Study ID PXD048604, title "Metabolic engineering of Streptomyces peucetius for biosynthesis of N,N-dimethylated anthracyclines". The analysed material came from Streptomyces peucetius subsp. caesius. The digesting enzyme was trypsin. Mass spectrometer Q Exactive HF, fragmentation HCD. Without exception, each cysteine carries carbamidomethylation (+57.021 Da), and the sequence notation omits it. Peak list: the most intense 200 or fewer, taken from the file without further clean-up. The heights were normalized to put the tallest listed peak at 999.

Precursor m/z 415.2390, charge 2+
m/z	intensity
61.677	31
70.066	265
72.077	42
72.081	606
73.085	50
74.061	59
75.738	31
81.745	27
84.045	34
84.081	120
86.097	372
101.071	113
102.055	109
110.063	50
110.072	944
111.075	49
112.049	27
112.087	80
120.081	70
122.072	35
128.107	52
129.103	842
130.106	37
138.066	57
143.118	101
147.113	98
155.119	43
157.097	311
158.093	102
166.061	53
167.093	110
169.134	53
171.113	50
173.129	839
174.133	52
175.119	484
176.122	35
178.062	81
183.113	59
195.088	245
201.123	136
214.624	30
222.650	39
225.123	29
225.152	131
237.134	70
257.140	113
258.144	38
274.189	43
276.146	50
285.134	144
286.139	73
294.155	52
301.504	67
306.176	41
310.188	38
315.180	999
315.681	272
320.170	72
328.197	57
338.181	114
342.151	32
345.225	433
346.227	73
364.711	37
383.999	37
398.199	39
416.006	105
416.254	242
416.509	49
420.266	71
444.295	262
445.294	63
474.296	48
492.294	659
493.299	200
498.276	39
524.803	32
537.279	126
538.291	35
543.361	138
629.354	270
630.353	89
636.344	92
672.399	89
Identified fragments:
315.180	y5(2+)
110.072	imm. H
173.129	a2
492.294	y4
72.081	imm. V
175.119	y1
345.225	y3
86.097	imm. L/I
315.681	y5(2+) M+1
629.354	y5
493.299	y4 M+1
285.134	internal HF
201.123	b2
338.181	b3
257.140	internal HF-CO
158.093	y1-NH3
143.118	internal GI-CO
630.353	y5 M+1
112.087	imm. R-NH3
346.227	y3 M+1
320.170	b3-H2O
120.081	imm. F
237.134	internal VH
183.113	b2-H2O
74.061	a1
328.197	y3-NH3
174.133	a2 M+1
73.085	imm. V M+1
171.113	internal GI
111.075	imm. H M+1
258.144	internal HF-CO M+1
310.188	a3
364.711	y6(2+)
176.122	y1 M+1
Best match: TVHFGIR (prob. 0.99)
Modified residues: none; Formula: C38H60N12O9; Error: +3.4 ppm; Explained intensity: 61%; Bond coverage: 5 of 6; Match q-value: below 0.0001; Neutral mass: 828.463 Da